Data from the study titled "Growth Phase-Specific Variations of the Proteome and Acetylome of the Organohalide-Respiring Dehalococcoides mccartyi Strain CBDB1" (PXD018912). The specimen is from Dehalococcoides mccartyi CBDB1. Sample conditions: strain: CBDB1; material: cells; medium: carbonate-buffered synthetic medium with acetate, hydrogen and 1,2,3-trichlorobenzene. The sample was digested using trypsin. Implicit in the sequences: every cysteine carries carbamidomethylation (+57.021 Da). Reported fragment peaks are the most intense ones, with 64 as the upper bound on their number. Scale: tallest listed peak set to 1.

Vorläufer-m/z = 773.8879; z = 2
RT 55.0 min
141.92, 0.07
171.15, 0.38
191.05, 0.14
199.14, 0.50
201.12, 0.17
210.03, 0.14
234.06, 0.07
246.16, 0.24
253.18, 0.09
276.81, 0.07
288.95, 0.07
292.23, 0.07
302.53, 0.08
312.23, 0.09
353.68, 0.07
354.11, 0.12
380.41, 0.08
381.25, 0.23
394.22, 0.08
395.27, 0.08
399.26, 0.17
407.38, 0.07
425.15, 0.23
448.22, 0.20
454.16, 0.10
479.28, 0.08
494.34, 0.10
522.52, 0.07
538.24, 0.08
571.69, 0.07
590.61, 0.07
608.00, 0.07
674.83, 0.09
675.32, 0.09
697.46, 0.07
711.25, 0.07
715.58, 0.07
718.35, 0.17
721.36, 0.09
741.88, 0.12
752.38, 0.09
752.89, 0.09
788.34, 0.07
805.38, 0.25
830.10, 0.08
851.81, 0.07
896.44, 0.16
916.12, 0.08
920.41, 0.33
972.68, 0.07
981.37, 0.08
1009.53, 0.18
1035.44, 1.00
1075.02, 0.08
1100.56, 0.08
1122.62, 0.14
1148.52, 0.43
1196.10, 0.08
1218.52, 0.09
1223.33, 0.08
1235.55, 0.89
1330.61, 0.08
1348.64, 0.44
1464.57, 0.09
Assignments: a2 at 171.15; b2 at 199.14; internal IS at 201.12; y2 at 246.16; b3 at 312.23; b4-H2O at 381.25; b4 at 399.26; y4 at 448.22; b5-H2O at 494.34; y13^2 at 674.83; y13^2 M+1 at 675.32; y7 at 718.35; y8 at 805.38; y9 at 920.41; y10 at 1035.44; y11 at 1148.52; y12-NH3 at 1218.52; y12 at 1235.55; y13-H2O at 1330.61; y13 at 1348.64
Match: VVISLDDSGNVSDAR [0.99]
Formula: C63H107N19O26 | Theoretical neutral mass: 1545.7635 Da | Precursor error: -1.4 ppm | Bonds covered: 9 of 14 | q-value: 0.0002 | Source protein: Hydrogenase, group 3, VhuA subunit (cbdbA597, A0A916KM26) | Residues the ladder does not order: G9-V11, S12-D13, A14-R15